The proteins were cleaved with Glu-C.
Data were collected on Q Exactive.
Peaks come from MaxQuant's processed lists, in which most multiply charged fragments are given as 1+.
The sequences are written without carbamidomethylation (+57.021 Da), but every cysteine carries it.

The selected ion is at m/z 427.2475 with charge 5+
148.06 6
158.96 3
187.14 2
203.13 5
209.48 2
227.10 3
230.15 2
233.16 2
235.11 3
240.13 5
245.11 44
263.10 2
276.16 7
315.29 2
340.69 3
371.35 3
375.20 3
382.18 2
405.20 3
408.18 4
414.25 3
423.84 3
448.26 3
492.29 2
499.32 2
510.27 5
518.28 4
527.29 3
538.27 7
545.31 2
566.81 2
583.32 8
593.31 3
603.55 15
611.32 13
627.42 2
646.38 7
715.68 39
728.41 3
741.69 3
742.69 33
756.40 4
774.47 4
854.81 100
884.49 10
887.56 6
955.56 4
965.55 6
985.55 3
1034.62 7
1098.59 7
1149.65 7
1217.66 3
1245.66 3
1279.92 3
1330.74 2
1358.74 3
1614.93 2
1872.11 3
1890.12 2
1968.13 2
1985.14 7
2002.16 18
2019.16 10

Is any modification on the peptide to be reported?
Yes. On the peptide: acetylation on the N-terminus.

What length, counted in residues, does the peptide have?
Residues: 18.

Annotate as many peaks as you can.
m/z 148.06: y(1)
m/z 276.16: y(2)
m/z 405.20: y(3)
m/z 518.28: y(4)
m/z 646.38: y(5)
m/z 774.47: y(6)
m/z 887.56: y(7)
m/z 1034.62: y(8)
m/z 1149.65: y(9)
m/z 1890.12: y(16)
m/z 2019.16: y(17)
m/z 527.29: b(4)
m/z 756.40: b(7)
m/z 884.49: b(8)
m/z 492.29: b(9)^2+
m/z 1098.59: b(10)
m/z 1245.66: b(11)
m/z 1358.74: b(12)
m/z 1614.93: b(14)
m/z 1985.14: b(17)
m/z 566.81: y(9)-NH3^2+
m/z 1872.11: y(16)-H2O
m/z 382.18: b(3)-NH3
m/z 510.27: b(4)-NH3
m/z 965.55: b(9)-H2O
m/z 1968.13: b(17)-NH3
m/z 728.41: a(7)
m/z 1217.66: a(11)
m/z 1330.74: a(12)
m/z 423.84: prec-NH3^5+
m/z 414.25: internal ERK
m/z 499.32: internal KKIE

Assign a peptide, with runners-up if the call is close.
[+42.0106]-AERKGTAKVDFLKKIEKE
Probability correct: 0.99
Next best: none close

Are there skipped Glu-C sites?
2 altogether: after E2 and E16.

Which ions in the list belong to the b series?
b4, b7, b8, b9, b10, b11, b12, b14 and b17.

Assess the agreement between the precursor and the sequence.
The calculated m/z is 427.2473, so the error is +0.5 ppm.